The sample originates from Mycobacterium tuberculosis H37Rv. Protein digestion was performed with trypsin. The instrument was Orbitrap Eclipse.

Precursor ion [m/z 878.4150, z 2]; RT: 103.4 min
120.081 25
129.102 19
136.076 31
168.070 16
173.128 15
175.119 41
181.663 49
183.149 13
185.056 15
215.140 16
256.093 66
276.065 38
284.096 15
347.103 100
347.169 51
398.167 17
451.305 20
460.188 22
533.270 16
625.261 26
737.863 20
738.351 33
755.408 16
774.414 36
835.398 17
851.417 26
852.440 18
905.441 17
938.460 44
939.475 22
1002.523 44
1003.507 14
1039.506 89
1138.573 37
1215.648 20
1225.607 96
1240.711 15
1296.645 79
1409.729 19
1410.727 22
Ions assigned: 136.076 imm(Y); 175.119 y1; 276.065 b2; 347.103 b3; 347.169 y3; 460.188 b4; 625.261 y5; 738.351 y6; 851.417 y7; 938.460 y8; 1039.506 y9; 1138.573 y10; 1225.607 y11; 1296.645 y12; 1409.729 y13; 1410.727 y13 13C
Proposed peptides:
1. DC[Carbamidomethyl]ALASVTSLIYDGDR	99%
Elemental formula: C73H118N20O28S | Share of listed intensity explained: 58% | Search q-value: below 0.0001 | From protein: Uncharacterized protein Rv0525 (Rv0525, O06391) | Location: 175-190 | Protein's organism: Mycobacterium tuberculosis | Order not shown by the fragments: D1-C2, Y12-D13, G14-D15